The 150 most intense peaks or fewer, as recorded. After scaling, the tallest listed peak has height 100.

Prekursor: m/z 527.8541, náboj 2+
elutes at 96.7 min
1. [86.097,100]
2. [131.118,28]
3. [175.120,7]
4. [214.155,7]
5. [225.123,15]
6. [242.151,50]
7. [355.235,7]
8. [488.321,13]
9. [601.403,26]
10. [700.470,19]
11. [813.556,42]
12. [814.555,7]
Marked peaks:
175.120: y1
488.321: y4
601.403: y5
700.470: y6
813.556: y7
242.151: b2
355.235: b3
225.123: b2-17
214.155: a2
86.097: L/I immonium
814.555: y7 iso1
Candidates:
1. IQLVLSLLR 0.99
Calculated mass: 1053.6910 Da
Precursor error: +2.5 ppm
Neutral mass: 1053.694 Da

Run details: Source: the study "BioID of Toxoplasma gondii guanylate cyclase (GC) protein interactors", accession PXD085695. Sample: Toxoplasma gondii RH. Sample conditions: strain: RH; material: tachyzoites (purified from human foreskin fibroblasts); treatment: biotin 160 µM; time: 18 h; medium: D10 medium on human foreskin fibroblasts; extract: streptavidin pull-down of biotinylated proteins, on-bead trypsin digest. The proteins were cleaved with trypsin. Which instrument? Q Exactive.